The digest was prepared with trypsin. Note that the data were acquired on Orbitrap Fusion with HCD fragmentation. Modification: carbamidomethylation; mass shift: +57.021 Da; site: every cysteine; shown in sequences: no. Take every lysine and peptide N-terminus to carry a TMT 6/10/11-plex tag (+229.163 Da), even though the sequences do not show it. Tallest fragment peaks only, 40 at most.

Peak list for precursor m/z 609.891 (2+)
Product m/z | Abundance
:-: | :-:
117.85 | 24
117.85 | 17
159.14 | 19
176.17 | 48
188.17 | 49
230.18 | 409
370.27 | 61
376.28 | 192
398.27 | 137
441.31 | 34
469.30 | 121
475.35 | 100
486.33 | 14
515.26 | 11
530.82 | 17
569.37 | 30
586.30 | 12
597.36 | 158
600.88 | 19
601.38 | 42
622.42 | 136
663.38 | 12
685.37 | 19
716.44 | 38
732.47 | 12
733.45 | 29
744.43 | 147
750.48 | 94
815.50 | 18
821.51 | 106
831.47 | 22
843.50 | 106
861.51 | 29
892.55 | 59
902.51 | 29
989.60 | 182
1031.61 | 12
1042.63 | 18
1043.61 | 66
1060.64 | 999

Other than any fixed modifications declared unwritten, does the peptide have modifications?
The answer is no.

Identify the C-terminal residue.
It is lysine (K).

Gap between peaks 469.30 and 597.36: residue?
With a residue mass of 128.06, glutamine (Q) matches the gap of 128.06.

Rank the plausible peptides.
PAAQFVK
Probability: 99%

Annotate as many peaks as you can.
376.28 [y1+ +K]; 475.35 [y2+ +V]; 622.42 [y3+ +F]; 750.48 [y4+ +Q]; 821.51 [y5+ +A]; 892.55 [y6+ +A]; 398.27 [b2+ +PA]; 469.30 [b3+ +A]; 597.36 [b4+ +Q]; 744.43 [b5+ +F]; 843.50 [b6+ +V]; 732.47 [y4-H2O+]; 733.45 [y4-NH3+]; 370.27 [a2+]; 441.31 [a3+]; 569.37 [a4+]; 716.44 [a5+]; 815.50 [a6+]; 600.88 [precursor-H2O++]; 601.38 [precursor-NH3++]